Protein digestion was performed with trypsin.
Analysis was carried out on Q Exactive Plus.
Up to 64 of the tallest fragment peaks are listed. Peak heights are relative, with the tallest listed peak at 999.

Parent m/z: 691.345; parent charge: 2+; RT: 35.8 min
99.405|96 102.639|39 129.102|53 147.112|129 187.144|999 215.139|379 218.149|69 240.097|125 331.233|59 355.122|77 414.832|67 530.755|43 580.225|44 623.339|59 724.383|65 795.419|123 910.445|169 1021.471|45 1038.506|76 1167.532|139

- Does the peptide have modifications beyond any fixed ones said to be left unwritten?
  No, none.

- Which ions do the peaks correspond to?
  147.112 y(1) +K, 218.149 y(2) +A, 331.233 y(3) +I, 623.339 y(5) +YE, 724.383 y(6) +T, 795.419 y(7) +A, 910.445 y(8) +D, 1038.506 y(9) +Q, 1167.532 y(10) +E, 215.139 b(2) +TL, 129.102 y(1)-18, 1021.471 y(9)-17, 187.144 a(2)

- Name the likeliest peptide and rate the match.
  TLEQDATYEIAK
Estimated confidence: 0.99

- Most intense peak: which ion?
  m/z 187.144, ion a(2), the first 2 residues (TL), charge 1+, minus CO.

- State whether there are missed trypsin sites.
  Missed cleavages: none.

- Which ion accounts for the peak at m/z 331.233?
  Identity of m/z 331.233: y(3) - the last 3 residues (IAK), charge 1+.